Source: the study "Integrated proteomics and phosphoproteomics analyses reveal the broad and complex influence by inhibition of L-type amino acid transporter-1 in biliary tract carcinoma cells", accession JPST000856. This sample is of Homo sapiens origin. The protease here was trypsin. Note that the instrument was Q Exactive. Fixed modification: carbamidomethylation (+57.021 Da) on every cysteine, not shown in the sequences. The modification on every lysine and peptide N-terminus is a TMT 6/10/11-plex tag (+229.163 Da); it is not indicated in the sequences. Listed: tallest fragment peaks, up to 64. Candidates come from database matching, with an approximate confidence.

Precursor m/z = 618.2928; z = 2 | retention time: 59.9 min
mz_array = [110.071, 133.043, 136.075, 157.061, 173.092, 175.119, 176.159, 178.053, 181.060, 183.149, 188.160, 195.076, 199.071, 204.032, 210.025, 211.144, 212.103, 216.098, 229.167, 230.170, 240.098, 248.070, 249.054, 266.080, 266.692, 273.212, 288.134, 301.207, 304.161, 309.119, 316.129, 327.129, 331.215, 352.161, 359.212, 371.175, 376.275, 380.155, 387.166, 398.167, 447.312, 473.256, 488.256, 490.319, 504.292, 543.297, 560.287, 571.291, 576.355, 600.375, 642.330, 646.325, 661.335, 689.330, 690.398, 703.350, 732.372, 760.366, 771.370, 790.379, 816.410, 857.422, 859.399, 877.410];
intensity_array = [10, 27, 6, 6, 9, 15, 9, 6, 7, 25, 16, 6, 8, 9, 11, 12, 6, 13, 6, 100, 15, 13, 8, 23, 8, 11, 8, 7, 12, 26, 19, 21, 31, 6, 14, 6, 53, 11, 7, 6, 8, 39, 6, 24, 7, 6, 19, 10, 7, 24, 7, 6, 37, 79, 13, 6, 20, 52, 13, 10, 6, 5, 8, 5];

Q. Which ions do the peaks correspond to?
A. [(133.043, "C(cam) immonium"), (230.170, "intact tag"), (248.070, "y2-18"), (266.080, "y2"), (273.212, "a1"), (301.207, "b1"), (371.175, "int. PLC"), (473.256, "b3"), (560.287, "b4"), (661.335, "a5"), (689.330, "b5"), (732.372, "a6"), (760.366, "b6"), (857.422, "b7")]

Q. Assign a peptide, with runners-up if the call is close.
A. {"AGDSEAPLCS": 0.99}
Apparently also in the isolation window: EEASGSSVTAEEAK, charge 3, m/z 618.32; its peaks: y1 376.275, y2 447.312, b2 488.256, y3 576.355, b4 646.325, b5 703.350, b6 790.379, b7 877.410